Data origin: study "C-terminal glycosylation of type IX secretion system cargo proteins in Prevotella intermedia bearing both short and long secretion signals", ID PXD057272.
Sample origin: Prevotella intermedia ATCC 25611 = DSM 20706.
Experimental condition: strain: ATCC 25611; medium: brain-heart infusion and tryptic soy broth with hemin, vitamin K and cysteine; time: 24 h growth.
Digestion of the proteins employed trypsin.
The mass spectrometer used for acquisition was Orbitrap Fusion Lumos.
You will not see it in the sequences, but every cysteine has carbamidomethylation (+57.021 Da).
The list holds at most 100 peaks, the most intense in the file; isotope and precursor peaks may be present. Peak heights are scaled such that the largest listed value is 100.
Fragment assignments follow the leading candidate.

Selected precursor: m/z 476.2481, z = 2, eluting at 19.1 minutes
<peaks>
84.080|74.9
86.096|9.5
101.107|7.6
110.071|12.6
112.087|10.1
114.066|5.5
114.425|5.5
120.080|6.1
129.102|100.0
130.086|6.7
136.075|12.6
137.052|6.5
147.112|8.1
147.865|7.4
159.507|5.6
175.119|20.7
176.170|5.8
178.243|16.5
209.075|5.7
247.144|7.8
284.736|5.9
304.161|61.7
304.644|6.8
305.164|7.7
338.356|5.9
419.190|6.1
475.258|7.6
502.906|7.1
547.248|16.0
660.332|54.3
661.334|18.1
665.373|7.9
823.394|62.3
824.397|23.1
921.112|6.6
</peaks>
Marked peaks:
  175.12 y(1)+
  304.16 y(2)+
  419.19 y(3)+
  547.25 y(4)+
  660.33 y(5)+
  823.39 y(6)+
  101.11 a(1)+
  84.08 K-NH3 immonium
  86.10 L/I immonium
  112.09 R-NH3 immonium
  136.08 Y immonium
  305.16 y(2)+ iso1
  661.33 y(5)+ iso1
  824.40 y(6)+ iso1
Sequence: KYLQDER
Confidence in the match: 0.99
PTMs: none
Chemical formula: C41H66N12O14
Mass error: -0.5 ppm
Cleavages seen: 6 of 6
Precursor neutral mass: 950.482 Da
Order taken from the database: none